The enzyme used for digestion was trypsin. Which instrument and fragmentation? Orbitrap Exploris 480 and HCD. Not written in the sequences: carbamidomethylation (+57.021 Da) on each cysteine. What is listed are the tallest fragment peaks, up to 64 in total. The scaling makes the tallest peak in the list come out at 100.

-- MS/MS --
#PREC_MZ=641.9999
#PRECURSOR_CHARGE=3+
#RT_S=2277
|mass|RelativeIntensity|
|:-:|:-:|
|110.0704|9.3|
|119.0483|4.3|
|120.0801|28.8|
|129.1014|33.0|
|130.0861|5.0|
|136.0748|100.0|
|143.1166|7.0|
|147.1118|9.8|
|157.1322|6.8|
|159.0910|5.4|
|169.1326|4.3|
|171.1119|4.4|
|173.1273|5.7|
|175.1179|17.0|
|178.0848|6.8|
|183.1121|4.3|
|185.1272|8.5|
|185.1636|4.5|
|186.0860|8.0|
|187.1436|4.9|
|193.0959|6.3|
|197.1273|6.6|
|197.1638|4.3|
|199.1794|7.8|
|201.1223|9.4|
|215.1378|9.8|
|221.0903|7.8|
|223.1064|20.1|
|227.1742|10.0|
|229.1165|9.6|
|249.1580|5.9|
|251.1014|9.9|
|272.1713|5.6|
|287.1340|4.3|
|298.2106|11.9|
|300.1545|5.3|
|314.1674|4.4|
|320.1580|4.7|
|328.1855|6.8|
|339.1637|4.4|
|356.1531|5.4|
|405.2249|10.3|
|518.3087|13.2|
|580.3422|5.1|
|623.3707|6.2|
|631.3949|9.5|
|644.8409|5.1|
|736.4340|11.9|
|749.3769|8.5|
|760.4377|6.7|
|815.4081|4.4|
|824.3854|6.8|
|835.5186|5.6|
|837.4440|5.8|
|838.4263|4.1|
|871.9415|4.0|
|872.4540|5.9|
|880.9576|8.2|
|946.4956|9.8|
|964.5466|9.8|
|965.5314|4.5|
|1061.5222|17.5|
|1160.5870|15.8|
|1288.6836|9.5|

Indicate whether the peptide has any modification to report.
No, none.

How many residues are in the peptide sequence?
Residue count: 17.

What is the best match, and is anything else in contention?
1) YSGQTVKVDGEELLVMR, probability 99%

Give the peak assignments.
[(136.0748, "immonium Y"), (223.1064, "a2"), (1061.5222, "y9"), (175.1179, "y1"), (1160.5870, "y10"), (518.3087, "y4"), (405.2249, "y3"), (227.1742, "internal-LL"), (251.1014, "b2"), (946.4956, "y8"), (1288.6836, "y11"), (631.3949, "y5"), (201.1223, "internal-TV"), (880.9576, "y16(2+)"), (186.0860, "internal-GQ"), (199.1794, "internal-LL-CO"), (760.4377, "y6"), (872.4540, "y7-NH3"), (837.4440, "y15(2+)"), (173.1273, "internal-TV-CO"), (644.8409, "y11(2+)"), (183.1121, "internal-TV-H2O"), (287.1340, "internal-GQT")]

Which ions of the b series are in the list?
b2.